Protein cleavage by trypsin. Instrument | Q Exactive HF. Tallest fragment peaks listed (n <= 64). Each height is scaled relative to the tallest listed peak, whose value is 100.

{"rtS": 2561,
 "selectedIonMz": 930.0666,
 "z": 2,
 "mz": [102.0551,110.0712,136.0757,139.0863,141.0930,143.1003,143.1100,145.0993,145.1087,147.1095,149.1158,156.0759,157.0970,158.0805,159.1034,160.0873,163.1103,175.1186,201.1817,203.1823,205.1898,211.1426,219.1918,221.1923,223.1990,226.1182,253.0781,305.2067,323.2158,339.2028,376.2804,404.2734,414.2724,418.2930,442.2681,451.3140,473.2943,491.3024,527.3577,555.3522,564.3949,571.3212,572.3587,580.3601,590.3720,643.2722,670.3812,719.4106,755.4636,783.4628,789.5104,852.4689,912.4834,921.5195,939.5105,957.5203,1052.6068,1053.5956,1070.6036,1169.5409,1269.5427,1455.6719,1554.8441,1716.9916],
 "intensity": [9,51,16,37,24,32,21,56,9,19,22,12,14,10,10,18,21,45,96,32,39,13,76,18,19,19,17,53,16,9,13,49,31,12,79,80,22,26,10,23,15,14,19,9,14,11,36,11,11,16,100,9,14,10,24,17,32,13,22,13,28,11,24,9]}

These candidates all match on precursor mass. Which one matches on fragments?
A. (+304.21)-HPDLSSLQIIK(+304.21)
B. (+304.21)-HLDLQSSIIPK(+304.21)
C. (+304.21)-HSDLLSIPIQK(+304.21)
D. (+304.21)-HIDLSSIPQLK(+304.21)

(+304.21)-HIDLSSIPQLK(+304.21), listed as D.

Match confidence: 99%
Assignments: 451.3140 = y1, 564.3949 = y2, 789.5104 = y4, 442.2681 = b1, 555.3522 = b2, 670.3812 = b3, 783.4628 = b4, 957.5203 = b6, 1070.6036 = b7, 852.4689 = b5-H2O, 939.5105 = b6-H2O, 1052.6068 = b7-H2O, 414.2724 = a1, 527.3577 = a2, 755.4636 = a4, 339.2028 = internal-IPQ, 110.0712 = imm H